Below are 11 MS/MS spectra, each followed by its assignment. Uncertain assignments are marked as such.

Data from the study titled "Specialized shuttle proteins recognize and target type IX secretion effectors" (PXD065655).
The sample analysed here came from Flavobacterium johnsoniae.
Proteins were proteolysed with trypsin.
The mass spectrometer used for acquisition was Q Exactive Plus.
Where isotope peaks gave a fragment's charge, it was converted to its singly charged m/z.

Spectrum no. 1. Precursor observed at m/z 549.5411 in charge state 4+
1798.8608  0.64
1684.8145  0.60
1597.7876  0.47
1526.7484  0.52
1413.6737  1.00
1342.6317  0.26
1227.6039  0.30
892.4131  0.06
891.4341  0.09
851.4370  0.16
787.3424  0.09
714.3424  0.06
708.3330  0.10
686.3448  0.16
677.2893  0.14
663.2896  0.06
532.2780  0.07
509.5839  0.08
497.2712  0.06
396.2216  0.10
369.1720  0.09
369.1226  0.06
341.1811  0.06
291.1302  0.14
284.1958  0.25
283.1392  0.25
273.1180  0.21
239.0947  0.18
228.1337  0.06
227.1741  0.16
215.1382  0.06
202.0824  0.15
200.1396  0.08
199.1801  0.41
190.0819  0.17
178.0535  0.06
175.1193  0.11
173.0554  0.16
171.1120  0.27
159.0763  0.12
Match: GLLINSAIADTQANKH(+57.02)SEGAK - 0.20; GLLINSAIADTQANKHSE(+57.02)GAK - 0.15
Identified fragments, assuming the first:
ion	m/z
int SA	159.0763
b2	171.1120
int LL-CO	199.1801
y2-H2O	200.1396
int NS	202.0824
int LL	227.1741
int IN	228.1337
int NSA	273.1180
b3	284.1958
y14³⁺	509.5839
y11	1227.6039
y12	1342.6317
y13	1413.6737
y14	1526.7484
y15	1597.7876
y16	1684.8145
y17	1798.8608

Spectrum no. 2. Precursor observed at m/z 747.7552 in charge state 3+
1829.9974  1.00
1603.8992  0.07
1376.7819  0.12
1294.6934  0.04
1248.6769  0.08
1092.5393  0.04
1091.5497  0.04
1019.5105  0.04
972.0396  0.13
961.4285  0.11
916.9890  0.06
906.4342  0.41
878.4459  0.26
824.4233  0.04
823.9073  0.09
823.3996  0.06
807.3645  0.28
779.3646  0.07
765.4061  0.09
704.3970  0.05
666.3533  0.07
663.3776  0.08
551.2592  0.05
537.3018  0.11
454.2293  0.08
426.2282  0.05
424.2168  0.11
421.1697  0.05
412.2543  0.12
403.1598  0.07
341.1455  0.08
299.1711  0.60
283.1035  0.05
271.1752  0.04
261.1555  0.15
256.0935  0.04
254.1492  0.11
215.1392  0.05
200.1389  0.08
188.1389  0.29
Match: (+57.02)-LQIPENIKEQLIVELYNK - 0.70
Identified fragments:
ion	m/z
y2	261.1555
a2	271.1752
b2	299.1711
int PEN	341.1455
b3	412.2543
y3	424.2168
int IPEN	454.2293
y4	537.3018
y5	666.3533
y6	765.4061
y16²⁺	972.0396
y10	1248.6769
y11	1376.7819
y13	1603.8992
y15	1829.9974

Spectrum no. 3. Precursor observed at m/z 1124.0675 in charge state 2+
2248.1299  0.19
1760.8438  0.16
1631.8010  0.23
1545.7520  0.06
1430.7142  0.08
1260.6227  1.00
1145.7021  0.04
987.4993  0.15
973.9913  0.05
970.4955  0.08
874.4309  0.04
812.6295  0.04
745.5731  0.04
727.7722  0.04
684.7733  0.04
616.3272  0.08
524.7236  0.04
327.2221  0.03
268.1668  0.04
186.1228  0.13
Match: (+57.02)-TTVKESNGLPEGTYYYIVR - 0.25; TTVK(+57.02)ESNGLPEGTYYYIVR - 0.10
Identified fragments, assuming the first:
ion	m/z
int GLP	268.1668
b5	616.3272
b8	874.4309
b9	987.4993
y10	1260.6227
y12	1430.7142
y14	1631.8010
y15	1760.8438

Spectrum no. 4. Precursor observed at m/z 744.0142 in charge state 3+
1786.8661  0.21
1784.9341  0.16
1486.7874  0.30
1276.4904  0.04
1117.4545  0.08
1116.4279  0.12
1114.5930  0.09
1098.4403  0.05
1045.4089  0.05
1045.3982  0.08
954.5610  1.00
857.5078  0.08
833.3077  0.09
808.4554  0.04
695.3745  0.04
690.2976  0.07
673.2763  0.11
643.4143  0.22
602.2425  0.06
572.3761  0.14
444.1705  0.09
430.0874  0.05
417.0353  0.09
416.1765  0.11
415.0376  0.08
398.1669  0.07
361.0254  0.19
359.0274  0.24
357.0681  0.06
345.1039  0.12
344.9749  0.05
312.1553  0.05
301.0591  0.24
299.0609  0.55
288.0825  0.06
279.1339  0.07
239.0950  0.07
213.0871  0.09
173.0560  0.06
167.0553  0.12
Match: DGDGVADKD(+57.02)DAC(+57.02)PDVAGLAALK - 0.10; DGDGVAD(+57.02)KDDAC(+57.02)PDVAGLAALK - 0.10; DGDGVADKDD(+57.02)AC(+57.02)PDVAGLAALK - 0.10
Identified fragments, assuming the first:
ion	m/z
b2	173.0560
int PD	213.0871
b3	288.0825
int PDV	312.1553
b4	345.1039
a5	416.1765
b5	444.1705
y6	572.3761
y7	643.4143
y9	857.5078
y10	954.5610
b10	1045.4089
b11-H2O	1098.4403
y11	1114.5930
y17	1786.8661

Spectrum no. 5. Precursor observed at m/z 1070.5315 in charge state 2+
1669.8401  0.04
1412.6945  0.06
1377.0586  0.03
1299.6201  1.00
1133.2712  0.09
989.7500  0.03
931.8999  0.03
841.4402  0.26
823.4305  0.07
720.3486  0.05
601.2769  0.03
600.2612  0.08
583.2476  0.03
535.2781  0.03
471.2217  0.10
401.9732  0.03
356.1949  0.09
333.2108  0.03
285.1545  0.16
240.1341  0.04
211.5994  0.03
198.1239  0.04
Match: (+57.02)-INADEKLPYTAFANSDSVK - 0.70
Identified fragments:
ion	m/z
b2	285.1545
y3	333.2108
b3	356.1949
b4	471.2217
y5	535.2781
b5	600.2612
y7	720.3486
b7-H2O	823.4305
b7	841.4402
y12	1299.6201
y13	1412.6945
y15	1669.8401

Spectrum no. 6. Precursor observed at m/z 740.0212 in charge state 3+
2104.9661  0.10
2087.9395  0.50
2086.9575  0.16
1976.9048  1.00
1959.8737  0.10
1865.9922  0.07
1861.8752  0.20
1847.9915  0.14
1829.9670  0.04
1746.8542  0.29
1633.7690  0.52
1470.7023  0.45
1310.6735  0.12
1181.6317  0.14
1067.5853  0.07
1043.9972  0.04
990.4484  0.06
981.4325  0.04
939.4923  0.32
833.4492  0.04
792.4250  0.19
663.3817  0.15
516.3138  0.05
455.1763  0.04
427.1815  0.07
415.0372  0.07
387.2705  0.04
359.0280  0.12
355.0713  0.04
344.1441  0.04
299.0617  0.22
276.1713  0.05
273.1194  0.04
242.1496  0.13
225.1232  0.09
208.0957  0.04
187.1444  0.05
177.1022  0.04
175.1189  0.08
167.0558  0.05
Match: IQN(+0.98)DIYC(+57.02)ENKFEFELVR - 0.90
PTMs: deamidation on N3 and carbamidomethylation on C7
Order not fixed by the main ion series: L15-V16
Identified fragments:
ion	m/z
y1	175.1189
b2-NH3	225.1232
b2	242.1496
int KF	276.1713
int N(+0.98)DI	344.1441
y3	387.2705
b4-NH3	455.1763
y4	516.3138
y5	663.3817
y6	792.4250
y7	939.4923
y8	1067.5853
y9	1181.6317
y10	1310.6735
y11	1470.7023
y12	1633.7690
y13	1746.8542
y14	1861.8752
y15-NH3	1959.8737
y15	1976.9048
y16-H2O	2086.9575
y16-NH3	2087.9395
y16	2104.9661

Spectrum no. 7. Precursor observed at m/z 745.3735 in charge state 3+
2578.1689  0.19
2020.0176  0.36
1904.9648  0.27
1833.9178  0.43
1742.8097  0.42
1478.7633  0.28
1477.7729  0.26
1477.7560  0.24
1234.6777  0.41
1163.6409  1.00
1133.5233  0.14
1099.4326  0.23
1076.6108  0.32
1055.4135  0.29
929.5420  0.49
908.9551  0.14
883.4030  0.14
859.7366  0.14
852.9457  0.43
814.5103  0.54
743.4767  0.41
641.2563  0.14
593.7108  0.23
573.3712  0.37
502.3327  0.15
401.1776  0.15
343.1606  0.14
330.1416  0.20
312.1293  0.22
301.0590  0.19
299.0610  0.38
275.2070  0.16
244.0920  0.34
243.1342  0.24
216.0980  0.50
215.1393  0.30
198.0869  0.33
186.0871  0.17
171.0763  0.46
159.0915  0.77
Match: (+57.02)-GTNAEGAVDQASFDAGIANIKK - 0.70
Identified fragments:
ion	m/z
int NA	186.0871
b2-H2O	198.0869
b2	216.0980
int DQ	244.0920
y2	275.2070
b3-H2O	312.1293
b3	330.1416
int VDQ	343.1606
b4	401.1776
y4	502.3327
y5	573.3712
b7-NH3	641.2563
y7	743.4767
y8	814.5103
y17²⁺	852.9457
y18-NH3²⁺	908.9551
y9	929.5420
y10	1076.6108
y11	1163.6409
y12	1234.6777
y14	1477.7729
y18	1833.9178
y19	1904.9648

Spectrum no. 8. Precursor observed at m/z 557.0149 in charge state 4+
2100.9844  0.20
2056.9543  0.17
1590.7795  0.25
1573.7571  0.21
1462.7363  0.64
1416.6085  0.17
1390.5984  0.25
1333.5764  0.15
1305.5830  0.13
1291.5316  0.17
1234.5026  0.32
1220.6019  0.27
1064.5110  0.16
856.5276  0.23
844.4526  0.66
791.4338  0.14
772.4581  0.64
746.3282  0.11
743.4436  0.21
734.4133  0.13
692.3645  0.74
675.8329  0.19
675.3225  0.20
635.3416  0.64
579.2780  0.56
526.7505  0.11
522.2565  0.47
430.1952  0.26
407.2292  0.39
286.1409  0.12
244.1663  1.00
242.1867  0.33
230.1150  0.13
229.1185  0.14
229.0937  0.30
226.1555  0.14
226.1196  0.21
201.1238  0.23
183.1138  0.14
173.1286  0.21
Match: unknown

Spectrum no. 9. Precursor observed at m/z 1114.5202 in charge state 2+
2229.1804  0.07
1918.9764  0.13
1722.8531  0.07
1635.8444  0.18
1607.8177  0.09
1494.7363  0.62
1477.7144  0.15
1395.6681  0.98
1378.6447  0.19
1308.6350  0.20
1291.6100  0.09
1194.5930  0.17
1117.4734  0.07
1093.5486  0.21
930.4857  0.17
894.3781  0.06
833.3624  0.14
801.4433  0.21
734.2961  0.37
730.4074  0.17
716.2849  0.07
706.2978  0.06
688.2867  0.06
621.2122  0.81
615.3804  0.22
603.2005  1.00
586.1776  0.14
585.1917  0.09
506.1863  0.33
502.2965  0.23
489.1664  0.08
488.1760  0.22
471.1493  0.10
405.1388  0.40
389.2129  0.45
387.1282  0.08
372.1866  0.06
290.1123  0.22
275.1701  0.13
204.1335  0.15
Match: (+27.99)-FNDTDIVSNTYEADLINAGK - 0.85
PTMs: formylation on the N-terminus
Order not fixed by the main ion series: F1-N2, G19-K20
Identified fragments:
ion	m/z
y2	204.1335
y3	275.1701
b2	290.1123
y4-NH3	372.1866
b3-H2O	387.1282
y4	389.2129
b3	405.1388
b4-H2O	488.1760
y5	502.2965
b4	506.1863
b5-H2O	603.2005
y6	615.3804
b5	621.2122
a6	706.2978
b6-H2O	716.2849
y7	730.4074
b6	734.2961
y8	801.4433
b7	833.3624
y9	930.4857
y10	1093.5486
b10-H2O	1117.4734
y11	1194.5930
y12-NH3	1291.6100
y12	1308.6350
y13-NH3	1378.6447
y13	1395.6681
y14-NH3	1477.7144
y14	1494.7363
y15	1607.8177
y16	1722.8531

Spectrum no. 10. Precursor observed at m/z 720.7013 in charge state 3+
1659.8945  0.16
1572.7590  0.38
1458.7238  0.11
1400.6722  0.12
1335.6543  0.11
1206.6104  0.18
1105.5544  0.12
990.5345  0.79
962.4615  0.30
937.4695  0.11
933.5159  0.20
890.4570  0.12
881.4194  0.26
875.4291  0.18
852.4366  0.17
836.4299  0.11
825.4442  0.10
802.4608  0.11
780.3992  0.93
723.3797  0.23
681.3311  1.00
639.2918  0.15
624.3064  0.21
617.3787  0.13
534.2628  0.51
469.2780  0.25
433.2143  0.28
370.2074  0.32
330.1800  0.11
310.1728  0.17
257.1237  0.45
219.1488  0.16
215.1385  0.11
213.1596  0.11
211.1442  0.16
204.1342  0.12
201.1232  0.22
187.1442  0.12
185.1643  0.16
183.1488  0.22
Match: unknown

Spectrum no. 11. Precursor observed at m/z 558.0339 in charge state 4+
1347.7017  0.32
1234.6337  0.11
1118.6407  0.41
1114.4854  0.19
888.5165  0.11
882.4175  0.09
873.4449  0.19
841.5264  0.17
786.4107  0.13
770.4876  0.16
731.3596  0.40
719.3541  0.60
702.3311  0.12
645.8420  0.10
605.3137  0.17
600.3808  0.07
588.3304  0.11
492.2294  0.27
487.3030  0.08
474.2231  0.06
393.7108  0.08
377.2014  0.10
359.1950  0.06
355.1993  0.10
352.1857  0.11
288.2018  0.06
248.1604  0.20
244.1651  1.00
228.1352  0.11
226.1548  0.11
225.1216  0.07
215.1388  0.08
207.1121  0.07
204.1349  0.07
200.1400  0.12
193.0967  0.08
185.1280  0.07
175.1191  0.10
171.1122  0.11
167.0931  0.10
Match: KDVLIVH(+57.02)AAGNDGYNIDETK - 0.15; KD(+57.02)VLIVHAAGNDGYNIDETK - 0.10; (+57.02)-KDVLIVHAAGNDGYNIDETK - 0.10
Identified fragments, assuming the first:
ion	m/z
y2	248.1604
y3-H2O	359.1950
y3	377.2014
y4-H2O	474.2231
y4	492.2294
b11²⁺	588.3304
y5	605.3137
b12²⁺	645.8420
y6-NH3	702.3311
y6	719.3541
y7	882.4175
b13	1347.7017